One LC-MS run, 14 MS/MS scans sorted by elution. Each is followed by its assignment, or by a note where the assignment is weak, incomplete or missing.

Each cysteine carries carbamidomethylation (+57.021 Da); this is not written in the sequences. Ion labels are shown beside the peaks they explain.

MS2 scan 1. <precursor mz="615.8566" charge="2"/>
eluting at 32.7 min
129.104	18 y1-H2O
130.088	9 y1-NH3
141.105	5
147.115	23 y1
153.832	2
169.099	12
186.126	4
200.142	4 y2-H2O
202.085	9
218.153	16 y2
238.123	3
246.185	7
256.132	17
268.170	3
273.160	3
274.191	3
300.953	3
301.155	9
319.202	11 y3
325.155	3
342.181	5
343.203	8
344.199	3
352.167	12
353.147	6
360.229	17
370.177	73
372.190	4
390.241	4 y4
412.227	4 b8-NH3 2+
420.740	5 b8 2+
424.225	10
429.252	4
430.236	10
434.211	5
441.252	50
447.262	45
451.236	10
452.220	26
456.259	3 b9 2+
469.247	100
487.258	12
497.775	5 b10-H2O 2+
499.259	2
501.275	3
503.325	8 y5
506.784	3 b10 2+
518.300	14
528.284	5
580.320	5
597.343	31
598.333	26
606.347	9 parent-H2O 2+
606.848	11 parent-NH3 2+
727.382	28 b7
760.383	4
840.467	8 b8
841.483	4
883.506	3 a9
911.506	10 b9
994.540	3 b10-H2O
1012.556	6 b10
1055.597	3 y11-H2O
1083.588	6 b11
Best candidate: RLAEAADLATAK selected as M+1
Confidence in the match: more likely than not, 75%
Lower-ranked matches: RIAEEAGLATAK selected as M+1 [less likely, 10%]; another sequence or form [less likely, 15%]

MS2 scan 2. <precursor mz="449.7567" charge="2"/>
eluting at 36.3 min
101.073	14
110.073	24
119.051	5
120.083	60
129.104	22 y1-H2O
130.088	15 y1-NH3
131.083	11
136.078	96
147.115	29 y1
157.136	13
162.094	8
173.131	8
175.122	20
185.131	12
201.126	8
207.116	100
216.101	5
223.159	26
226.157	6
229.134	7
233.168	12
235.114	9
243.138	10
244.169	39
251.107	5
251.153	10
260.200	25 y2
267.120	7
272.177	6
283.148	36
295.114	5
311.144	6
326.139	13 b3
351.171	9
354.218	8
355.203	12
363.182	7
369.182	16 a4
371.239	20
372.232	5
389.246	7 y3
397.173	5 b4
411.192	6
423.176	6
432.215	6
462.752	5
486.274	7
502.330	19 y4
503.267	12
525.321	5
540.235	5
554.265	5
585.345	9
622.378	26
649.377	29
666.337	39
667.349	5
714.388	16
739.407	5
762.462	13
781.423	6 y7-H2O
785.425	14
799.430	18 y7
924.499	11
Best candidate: VN[-17.0265]EALEIK
Confidence in the match: about even, 40%
Lower-ranked matches: another sequence or form [about even, 60%]

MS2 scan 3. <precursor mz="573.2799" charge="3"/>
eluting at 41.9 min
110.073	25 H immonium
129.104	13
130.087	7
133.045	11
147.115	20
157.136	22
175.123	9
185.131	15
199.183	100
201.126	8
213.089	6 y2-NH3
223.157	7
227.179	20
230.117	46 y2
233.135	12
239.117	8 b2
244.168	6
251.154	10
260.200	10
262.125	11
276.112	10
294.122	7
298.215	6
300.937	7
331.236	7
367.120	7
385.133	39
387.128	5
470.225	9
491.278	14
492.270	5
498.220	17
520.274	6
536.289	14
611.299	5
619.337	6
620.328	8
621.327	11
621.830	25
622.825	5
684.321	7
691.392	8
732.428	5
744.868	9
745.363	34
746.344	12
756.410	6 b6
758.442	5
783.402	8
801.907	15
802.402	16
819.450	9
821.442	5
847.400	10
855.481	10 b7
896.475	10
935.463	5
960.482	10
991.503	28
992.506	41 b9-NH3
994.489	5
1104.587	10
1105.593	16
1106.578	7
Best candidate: THFKLEVPGM[+15.9949]TACPN
Confidence in the match: less likely, 20%
Lower-ranked matches: THFKLEVP[+15.9949]GMTACPN [less likely, 10%]; another sequence or form [more likely than not, 70%]

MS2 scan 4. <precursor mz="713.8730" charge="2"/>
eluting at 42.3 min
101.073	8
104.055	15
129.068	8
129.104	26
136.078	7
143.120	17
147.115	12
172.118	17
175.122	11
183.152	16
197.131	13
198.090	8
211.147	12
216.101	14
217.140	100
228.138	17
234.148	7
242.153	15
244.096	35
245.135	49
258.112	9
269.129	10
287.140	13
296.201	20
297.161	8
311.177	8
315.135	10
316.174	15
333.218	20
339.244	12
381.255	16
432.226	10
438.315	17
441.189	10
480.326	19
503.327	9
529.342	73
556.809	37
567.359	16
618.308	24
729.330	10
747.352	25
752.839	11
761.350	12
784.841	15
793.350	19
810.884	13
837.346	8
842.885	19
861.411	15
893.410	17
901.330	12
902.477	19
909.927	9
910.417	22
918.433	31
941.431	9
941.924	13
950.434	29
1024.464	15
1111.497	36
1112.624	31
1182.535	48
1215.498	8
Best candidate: unassigned

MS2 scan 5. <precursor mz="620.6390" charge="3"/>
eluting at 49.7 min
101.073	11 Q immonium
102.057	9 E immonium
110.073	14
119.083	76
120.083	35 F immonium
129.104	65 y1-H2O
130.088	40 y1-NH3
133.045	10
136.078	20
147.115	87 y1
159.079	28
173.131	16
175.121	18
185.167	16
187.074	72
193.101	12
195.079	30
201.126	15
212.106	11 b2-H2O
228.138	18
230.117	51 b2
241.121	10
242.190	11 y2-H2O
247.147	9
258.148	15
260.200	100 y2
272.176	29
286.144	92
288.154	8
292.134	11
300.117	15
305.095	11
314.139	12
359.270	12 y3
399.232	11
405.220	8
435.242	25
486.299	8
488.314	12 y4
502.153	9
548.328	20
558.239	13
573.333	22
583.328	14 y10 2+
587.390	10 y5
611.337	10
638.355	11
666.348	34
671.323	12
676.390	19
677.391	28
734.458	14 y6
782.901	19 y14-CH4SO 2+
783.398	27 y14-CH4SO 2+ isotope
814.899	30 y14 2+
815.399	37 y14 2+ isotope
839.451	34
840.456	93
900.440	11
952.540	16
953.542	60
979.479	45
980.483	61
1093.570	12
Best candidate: TQSNM[+15.9949]DGMDKFVEVLK selected as M+2
Confidence in the match: more likely than not, 80%
Lower-ranked matches: TQSNMDGM[+15.9949]DKFVEVLK selected as M+2 [less likely, 5%]

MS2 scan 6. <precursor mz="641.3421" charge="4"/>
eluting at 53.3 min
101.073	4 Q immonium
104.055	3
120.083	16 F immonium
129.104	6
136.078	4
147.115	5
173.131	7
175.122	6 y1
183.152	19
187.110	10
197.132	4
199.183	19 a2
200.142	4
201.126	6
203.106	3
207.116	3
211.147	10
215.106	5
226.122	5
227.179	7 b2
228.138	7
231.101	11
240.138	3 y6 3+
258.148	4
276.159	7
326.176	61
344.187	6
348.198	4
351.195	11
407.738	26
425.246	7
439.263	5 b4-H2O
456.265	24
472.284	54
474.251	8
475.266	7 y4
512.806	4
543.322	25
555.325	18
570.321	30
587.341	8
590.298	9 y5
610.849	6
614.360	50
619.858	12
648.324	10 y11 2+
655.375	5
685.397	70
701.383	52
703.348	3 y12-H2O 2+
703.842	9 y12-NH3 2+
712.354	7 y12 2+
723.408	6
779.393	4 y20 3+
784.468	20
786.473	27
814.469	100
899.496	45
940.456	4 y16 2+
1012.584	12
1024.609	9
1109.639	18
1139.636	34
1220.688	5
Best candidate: IITEIIDNNLQSVEDFKN[+0.9840]GKDR
Confidence in the match: highly likely, 85%
Lower-ranked matches: another sequence or form [less likely, 15%]
Modified residues: deamidation on N18
Theoretical neutral mass: 2561.2973 Da
Backbone bonds with an ion: 8 of 21

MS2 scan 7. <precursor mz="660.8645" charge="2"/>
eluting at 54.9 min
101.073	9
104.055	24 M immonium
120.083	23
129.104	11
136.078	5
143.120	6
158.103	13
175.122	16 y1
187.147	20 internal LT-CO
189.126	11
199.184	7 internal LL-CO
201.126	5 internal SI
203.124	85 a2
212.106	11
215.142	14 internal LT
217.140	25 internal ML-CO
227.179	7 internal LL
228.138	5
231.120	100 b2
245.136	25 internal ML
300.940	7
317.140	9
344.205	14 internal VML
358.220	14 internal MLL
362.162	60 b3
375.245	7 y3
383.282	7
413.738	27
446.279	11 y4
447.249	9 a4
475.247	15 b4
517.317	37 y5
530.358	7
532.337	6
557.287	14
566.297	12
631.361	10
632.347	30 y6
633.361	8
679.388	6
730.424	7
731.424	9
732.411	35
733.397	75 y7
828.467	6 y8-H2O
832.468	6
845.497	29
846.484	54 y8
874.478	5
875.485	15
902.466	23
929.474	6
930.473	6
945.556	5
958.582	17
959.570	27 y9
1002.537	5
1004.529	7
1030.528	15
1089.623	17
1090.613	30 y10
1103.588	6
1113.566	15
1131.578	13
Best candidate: MVMLLTN[+0.9840]AASIR
Confidence in the match: almost certain, 98%
Modified residues: deamidation on N7
Theoretical neutral mass: 1319.6941 Da
Backbone bonds with an ion: 9 of 11

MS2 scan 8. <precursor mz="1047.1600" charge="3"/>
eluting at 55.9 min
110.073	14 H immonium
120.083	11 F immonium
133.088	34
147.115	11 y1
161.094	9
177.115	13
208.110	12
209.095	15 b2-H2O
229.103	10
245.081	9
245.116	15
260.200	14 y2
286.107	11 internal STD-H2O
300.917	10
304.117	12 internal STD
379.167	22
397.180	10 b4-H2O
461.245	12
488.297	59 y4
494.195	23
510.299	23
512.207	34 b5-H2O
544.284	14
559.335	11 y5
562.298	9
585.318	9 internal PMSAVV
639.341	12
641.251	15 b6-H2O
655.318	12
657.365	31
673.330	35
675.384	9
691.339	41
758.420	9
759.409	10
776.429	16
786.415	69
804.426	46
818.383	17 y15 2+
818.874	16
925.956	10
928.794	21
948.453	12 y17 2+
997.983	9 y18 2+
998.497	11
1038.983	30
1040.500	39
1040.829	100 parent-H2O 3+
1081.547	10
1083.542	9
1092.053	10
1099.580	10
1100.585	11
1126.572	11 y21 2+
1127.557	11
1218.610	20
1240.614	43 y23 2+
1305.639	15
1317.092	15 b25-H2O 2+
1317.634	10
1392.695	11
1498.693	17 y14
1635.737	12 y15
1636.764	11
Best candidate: Q[+0.9840]PSTDEPMSAVVFIHGYNGSENSMAPMIK selected as M+1
Confidence in the match: more likely than not, 70%
Lower-ranked matches: QPSTDEPMSAVVFIHGYNGSENSMAPMIK selected as M+2 [less likely, 15%]

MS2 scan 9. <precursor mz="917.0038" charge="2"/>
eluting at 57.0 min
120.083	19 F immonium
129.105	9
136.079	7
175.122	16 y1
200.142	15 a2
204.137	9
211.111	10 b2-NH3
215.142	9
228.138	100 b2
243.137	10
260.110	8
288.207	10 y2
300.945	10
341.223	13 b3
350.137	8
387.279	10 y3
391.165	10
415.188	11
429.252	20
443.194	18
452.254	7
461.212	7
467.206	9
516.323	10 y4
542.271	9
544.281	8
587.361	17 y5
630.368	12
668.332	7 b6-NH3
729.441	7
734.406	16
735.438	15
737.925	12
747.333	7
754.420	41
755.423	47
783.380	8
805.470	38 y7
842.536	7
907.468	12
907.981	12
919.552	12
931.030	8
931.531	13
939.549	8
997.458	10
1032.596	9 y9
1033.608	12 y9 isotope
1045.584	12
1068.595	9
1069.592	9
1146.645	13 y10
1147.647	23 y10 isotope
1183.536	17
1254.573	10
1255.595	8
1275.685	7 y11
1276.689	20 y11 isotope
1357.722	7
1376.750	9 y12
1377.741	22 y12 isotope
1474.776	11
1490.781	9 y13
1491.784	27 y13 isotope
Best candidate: ININTENNIAFAEVLR selected as M+2
Confidence in the match: highly likely, 90%
Lower-ranked matches: ININ[+0.9840]TENNIAFAEVLR selected as M+1 [less likely, 5%]
Modified residues: none
Theoretical neutral mass: 1829.9636 Da
Backbone bonds with an ion: 12 of 15

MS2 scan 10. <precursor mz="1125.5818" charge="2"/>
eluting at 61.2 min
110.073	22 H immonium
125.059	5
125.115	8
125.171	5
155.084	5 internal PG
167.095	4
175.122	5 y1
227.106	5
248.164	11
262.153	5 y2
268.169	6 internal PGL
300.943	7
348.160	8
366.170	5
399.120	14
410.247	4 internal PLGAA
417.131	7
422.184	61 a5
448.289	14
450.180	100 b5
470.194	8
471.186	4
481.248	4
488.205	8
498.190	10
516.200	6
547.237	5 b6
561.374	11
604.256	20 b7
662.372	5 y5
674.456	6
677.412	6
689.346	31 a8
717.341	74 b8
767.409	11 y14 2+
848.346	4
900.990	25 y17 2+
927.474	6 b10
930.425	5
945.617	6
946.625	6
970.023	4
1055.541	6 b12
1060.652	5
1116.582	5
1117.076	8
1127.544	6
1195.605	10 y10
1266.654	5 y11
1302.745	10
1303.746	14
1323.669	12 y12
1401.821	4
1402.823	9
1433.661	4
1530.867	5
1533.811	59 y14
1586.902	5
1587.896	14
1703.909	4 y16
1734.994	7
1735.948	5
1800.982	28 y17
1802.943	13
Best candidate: AN[-17.0265]SGHPGLPLGAAPMAYTLWSR
Confidence in the match: less likely, 35%
Lower-ranked matches: another sequence or form [more likely than not, 65%]

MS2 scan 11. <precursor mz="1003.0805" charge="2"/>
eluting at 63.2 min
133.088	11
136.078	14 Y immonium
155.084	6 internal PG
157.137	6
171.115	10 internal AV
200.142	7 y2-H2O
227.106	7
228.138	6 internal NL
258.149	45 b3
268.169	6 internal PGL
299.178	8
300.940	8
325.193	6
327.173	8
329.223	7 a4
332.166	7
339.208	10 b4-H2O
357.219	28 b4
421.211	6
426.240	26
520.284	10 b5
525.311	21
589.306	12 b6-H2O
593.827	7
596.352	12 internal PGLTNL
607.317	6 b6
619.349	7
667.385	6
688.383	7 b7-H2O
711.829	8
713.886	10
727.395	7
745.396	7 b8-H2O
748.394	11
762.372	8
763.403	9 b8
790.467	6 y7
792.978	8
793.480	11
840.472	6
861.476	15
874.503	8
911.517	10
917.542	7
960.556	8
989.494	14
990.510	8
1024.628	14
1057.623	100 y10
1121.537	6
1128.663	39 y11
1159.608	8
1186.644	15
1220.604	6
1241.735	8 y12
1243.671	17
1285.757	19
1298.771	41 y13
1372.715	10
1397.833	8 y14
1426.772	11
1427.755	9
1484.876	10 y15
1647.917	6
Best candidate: SAVVYSVGLAPGLTNLMLAK selected as M+1
Confidence in the match: highly likely, 90%
Modified residues: none
Theoretical neutral mass: 2003.1125 Da
Backbone bonds with an ion: 9 of 19

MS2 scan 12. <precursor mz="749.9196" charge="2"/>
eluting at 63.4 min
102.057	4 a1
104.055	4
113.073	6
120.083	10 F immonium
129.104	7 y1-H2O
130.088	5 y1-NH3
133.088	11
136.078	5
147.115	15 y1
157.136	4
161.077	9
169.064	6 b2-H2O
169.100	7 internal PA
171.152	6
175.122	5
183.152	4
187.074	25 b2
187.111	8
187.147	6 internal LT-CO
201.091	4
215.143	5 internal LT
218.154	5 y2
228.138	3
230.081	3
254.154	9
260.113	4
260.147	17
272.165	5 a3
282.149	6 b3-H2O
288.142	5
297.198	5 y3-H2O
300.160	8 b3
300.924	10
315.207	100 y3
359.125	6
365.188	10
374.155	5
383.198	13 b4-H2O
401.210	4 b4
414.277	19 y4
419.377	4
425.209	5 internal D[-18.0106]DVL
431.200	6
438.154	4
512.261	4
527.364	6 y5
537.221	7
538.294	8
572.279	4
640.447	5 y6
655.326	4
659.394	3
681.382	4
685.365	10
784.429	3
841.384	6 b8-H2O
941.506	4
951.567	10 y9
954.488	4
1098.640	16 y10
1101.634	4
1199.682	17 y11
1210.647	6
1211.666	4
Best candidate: EGLTFD[-18.0106]DVLLVPAK
Confidence in the match: about even, 45%
Lower-ranked matches: EGLTFDD[-18.0106]VLLVPAK [about even, 45%]

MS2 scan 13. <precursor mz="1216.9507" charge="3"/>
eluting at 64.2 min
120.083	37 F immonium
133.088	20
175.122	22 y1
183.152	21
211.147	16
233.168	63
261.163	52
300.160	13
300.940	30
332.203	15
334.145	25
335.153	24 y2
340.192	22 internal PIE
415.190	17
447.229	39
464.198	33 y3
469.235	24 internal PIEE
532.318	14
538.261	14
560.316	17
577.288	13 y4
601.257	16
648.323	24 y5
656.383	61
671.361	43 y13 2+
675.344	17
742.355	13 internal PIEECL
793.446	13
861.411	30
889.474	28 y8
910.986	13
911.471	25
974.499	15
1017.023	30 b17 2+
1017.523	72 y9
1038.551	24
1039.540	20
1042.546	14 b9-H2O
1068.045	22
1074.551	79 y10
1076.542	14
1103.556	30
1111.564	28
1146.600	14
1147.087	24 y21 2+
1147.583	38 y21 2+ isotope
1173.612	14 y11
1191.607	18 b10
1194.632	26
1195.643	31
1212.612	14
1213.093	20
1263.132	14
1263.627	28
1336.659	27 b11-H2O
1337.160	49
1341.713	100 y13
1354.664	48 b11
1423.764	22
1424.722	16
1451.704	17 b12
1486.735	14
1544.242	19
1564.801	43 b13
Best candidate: RLGLFNETEMYPLPIEECLPAVGQGALAIECR selected as M+2
Confidence in the match: highly likely, 90%
Modified residues: only the fixed ones
Theoretical neutral mass: 3645.7993 Da
Backbone bonds with an ion: 15 of 31

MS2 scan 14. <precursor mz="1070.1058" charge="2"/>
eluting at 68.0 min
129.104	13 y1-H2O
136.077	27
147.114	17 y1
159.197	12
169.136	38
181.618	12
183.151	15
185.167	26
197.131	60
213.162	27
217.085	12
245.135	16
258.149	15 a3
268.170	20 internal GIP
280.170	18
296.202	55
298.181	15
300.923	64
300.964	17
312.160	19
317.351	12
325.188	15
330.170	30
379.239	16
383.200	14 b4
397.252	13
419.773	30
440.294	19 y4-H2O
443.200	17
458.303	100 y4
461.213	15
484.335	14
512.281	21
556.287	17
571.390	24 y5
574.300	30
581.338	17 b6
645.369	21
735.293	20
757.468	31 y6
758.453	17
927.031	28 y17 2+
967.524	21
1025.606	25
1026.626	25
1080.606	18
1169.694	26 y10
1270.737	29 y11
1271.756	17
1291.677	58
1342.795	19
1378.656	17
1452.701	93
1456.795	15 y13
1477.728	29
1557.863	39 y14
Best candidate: DGIPVVTDATGEIIWLPTLK selected as M+1
Confidence in the match: highly likely, 90%
Modified residues: none
Theoretical neutral mass: 2137.1671 Da
Backbone bonds with an ion: 10 of 19

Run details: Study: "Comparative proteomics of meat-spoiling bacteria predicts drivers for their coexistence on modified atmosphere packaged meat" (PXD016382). Recorded for this sample: material: bacterial cells; medium: meat simulation medium; time: exponential growth phase. Proteins were proteolysed with trypsin. Instrument: Q Exactive HF-X, HCD.